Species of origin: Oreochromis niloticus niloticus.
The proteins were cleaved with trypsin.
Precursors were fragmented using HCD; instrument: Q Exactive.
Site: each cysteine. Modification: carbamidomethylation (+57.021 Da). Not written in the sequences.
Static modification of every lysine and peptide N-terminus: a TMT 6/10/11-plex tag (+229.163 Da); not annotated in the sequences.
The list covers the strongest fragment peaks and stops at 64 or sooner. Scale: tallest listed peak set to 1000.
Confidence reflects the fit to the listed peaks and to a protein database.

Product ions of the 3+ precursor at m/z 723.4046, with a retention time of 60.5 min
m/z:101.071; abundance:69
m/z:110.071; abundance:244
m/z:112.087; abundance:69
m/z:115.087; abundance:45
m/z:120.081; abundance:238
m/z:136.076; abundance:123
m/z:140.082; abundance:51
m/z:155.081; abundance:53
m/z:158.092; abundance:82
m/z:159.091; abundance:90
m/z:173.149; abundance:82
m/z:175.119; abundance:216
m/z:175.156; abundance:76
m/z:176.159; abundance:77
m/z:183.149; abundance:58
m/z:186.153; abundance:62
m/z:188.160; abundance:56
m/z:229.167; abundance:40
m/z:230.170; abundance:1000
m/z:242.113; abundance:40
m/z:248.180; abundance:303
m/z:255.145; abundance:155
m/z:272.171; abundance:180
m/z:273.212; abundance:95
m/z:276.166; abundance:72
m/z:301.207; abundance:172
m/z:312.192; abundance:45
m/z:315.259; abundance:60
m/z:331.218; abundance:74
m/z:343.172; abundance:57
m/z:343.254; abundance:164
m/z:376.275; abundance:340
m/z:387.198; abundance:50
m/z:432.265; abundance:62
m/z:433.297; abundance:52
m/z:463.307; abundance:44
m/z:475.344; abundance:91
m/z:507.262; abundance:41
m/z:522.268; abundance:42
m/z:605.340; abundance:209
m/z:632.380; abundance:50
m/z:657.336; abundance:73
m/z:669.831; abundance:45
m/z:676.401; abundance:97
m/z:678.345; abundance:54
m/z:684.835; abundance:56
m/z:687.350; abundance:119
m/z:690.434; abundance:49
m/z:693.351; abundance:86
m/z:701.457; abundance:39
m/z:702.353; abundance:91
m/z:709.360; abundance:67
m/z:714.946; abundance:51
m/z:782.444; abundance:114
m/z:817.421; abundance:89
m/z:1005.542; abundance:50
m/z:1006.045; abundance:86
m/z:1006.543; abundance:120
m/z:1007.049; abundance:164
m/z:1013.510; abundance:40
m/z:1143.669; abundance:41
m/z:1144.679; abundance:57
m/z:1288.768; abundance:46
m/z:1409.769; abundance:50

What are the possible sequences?
TTLSSFQKPDFSVPR
Estimated confidence: confident, 99%

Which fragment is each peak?
101.07 -> Imm-Q; 112.09 -> Imm-R-NH3; 120.08 -> Imm-F; 158.09 -> y1-NH3; 175.12 -> y1; 230.17 -> intact tag; 255.15 -> y2-NH3; 272.17 -> y2; 331.22 -> b1; 432.27 -> b2; 605.34 -> y5; 632.38 -> b4; 676.40 -> b8^2; 702.35 -> y6-H2O; 782.44 -> b10^2; 817.42 -> y7

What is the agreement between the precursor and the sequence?
The error is -5.7 ppm, given a calculated m/z of 723.4087.

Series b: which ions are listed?
b1, b2, b4, b8 and b10.